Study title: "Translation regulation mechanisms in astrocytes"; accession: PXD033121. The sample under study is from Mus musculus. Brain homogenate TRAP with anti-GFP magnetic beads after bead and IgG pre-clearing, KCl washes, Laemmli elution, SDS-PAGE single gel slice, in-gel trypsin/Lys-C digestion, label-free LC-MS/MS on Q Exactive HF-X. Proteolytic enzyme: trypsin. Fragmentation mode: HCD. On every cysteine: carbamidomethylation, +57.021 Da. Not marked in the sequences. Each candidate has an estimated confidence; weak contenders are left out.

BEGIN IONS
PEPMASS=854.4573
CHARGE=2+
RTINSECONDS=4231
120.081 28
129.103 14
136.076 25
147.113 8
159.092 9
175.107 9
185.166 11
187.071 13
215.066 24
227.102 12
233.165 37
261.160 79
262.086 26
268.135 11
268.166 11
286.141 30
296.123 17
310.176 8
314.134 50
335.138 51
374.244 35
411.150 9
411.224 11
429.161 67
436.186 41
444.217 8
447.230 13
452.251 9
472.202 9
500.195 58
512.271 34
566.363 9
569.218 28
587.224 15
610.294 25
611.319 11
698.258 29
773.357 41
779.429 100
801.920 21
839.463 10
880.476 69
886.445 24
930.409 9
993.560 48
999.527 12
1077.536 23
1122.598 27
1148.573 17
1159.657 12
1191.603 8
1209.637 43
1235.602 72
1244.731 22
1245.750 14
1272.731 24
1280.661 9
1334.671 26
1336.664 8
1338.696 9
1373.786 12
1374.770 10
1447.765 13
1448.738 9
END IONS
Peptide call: unidentified